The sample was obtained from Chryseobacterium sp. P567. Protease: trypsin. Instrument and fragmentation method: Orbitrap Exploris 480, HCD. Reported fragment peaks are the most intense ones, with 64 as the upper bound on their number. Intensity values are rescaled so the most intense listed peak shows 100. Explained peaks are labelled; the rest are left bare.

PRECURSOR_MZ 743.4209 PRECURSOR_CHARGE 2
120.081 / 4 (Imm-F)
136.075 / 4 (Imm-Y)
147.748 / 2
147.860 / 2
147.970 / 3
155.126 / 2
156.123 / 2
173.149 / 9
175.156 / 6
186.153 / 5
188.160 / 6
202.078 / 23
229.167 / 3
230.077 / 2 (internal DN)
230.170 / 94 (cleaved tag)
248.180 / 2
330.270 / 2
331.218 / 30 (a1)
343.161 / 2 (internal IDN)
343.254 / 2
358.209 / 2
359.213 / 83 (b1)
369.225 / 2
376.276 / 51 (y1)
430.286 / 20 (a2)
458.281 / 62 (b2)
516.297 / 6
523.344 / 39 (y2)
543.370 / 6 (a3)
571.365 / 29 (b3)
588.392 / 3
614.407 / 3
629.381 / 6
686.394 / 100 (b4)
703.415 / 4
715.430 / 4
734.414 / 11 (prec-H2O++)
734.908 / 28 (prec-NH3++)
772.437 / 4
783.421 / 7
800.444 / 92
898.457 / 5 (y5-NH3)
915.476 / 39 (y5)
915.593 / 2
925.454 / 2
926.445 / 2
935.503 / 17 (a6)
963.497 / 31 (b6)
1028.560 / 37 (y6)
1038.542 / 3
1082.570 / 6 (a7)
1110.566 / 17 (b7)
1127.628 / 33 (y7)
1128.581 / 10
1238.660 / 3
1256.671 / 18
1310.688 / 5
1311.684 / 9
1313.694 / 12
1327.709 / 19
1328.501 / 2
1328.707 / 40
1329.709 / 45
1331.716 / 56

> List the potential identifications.
(tmt)-Q(deam)VIDNYFK(tmt)
Conf.: 99%

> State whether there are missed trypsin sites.
Count: 0.